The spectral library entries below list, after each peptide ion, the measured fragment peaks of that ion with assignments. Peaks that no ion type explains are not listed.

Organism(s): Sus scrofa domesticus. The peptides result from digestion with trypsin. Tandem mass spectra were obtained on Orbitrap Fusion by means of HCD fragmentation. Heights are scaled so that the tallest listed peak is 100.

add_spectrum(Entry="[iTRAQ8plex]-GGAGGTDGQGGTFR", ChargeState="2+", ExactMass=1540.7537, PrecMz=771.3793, MZ=[175.119, 419.249, 462.293, 490.289, 547.314, 722.358, 762.387, 819.382, 820.409, 837.385, 1052.486, 1123.529, 1180.522], rel=[25, 7, 10, 9, 7, 100, 7, 7, 23, 11, 7, 8, 6], ann=["y1+", "b2+", "a3+", "b3+", "b4+", "y7+", "prec-H2O++", "y8-H2O+", "b7+", "y8+", "y11+", "y12+", "y13+"])
Estimated confidence: 99%

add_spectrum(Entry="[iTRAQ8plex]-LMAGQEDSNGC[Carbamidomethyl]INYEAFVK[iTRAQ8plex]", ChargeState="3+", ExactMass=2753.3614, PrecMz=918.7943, MZ=[133.043, 136.076, 418.292, 451.314, 549.332, 550.392, 620.372, 677.396, 697.452, 768.492, 805.452, 934.494, 1049.523, 1136.557, 1174.631], rel=[21, 34, 80, 100, 51, 40, 42, 15, 38, 40, 33, 29, 27, 11, 12], ann=["immonium C(cam)", "immonium Y", "b1+", "y1+", "b2+", "y2+", "b3+", "b4+", "y3+", "y4+", "b5+", "b6+", "b7+", "b8+", "y7+"])
Estimated confidence: 99%

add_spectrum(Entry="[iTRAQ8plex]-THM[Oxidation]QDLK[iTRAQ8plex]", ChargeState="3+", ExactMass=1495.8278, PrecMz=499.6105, MZ=[110.071, 263.156, 272.161, 406.256, 451.314, 515.320, 543.314, 564.400], rel=[100, 19, 47, 64, 81, 16, 24, 28], ann=["immonium H", "b2-H2O++", "b2++", "b1+", "y1+", "a2+", "b2+", "y2+"])
Estimated confidence: 95%

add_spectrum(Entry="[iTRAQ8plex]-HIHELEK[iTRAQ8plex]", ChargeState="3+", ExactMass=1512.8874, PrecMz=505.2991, MZ=[110.072, 221.637, 223.156, 239.114, 249.098, 251.151, 267.109, 278.180, 346.709, 411.230, 414.271, 442.266, 451.313, 467.772, 480.275, 509.229, 527.356, 555.351, 562.347, 580.355, 692.421, 693.439, 804.470, 821.461, 822.482, 959.542], rel=[76, 12, 7, 10, 8, 8, 17, 3, 20, 22, 34, 100, 24, 4, 8, 2, 14, 37, 6, 15, 3, 18, 4, 3, 13, 3], ann=["immonium H", "b1++", "IH-CO internal", "HE-CO internal", "HE-H2O internal", "IH internal", "HE internal", "b2++", "b3++", "b4++", "a1+", "b1+", "y1+", "b5++", "y5++", "HELE internal", "a2+", "b2+", "y2-H2O+", "y2+", "b3+", "y3+", "y4-H2O+", "b4+", "y4+", "y5+"])
Estimated confidence: 99%

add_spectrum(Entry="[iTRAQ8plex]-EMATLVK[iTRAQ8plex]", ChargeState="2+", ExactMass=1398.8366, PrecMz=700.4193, MZ=[406.252, 434.250, 451.314, 537.296, 565.290, 636.328, 663.471, 709.382, 719.366, 737.376, 764.516, 832.451, 835.553, 850.472, 949.530, 966.594], rel=[11, 100, 81, 12, 43, 44, 12, 7, 38, 40, 12, 22, 11, 59, 28, 14], ann=["a1+", "b1+", "y1+", "a2+", "b2+", "b3+", "y3+", "a4+", "b4-H2O+", "b4+", "y4+", "b5-H2O+", "y5+", "b5+", "b6+", "y6+"])
Estimated confidence: 99%